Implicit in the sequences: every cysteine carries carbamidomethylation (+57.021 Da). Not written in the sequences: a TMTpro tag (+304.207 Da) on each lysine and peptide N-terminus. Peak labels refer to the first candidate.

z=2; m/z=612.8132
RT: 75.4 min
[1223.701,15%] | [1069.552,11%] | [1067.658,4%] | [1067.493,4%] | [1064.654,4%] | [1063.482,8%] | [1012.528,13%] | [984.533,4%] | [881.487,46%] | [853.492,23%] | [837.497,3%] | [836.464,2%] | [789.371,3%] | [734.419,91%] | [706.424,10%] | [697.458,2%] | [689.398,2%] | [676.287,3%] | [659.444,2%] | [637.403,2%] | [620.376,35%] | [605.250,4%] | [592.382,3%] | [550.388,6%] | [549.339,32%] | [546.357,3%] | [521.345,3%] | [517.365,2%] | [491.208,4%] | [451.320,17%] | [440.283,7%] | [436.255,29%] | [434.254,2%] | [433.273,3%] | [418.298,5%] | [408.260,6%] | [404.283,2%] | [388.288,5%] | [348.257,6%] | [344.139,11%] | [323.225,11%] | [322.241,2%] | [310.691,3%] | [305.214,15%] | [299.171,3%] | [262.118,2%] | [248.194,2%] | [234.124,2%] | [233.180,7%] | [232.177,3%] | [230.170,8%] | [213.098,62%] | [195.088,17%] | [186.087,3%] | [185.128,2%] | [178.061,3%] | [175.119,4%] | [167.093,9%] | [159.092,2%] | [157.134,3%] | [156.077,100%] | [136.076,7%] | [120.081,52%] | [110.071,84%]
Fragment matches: {"156.077": "y1", "213.098": "y2", "344.139": "y3", "491.208": "y4", "605.250": "y5", "676.287": "y6", "789.371": "y7", "436.255": "b1", "549.339": "b2", "620.376": "b3", "734.419": "b4", "881.487": "b5", "1012.528": "b6", "1069.552": "b7", "195.088": "y2-H2O", "408.260": "a1", "521.345": "a2", "592.382": "a3", "706.424": "a4", "853.492": "a5", "984.533": "a6", "157.134": "int LA-CO", "185.128": "int LA", "186.087": "int AN", "234.124": "int NF-CO", "262.118": "int NF", "299.171": "int LAN", "110.071": "Imm-H", "120.081": "Imm-F", "305.214": "whole tag"}
Suggested sequence: MLANFMGH
Reliability: 99%
Chemical formula: C48[13C]7H86N12[15N]2O13S2; Calculated mass: 1223.6116 Da; Bonds covered: 7 of 7; Neutral mass: 1223.612 Da; Cleavage: one end was not made by the enzyme; Residues whose order the peaks leave open: none

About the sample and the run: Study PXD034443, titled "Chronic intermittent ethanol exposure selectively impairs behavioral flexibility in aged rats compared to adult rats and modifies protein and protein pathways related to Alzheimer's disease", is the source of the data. In terms of species, the sample is from Rattus norvegicus. Recorded for this sample: material: hippocampus; time: aged (70 weeks old at start); tmt mix: ethanol gavage and water gavage rats; fraction: 5. The proteins had been digested by trypsin. Instrument of acquisition: Q Exactive HF.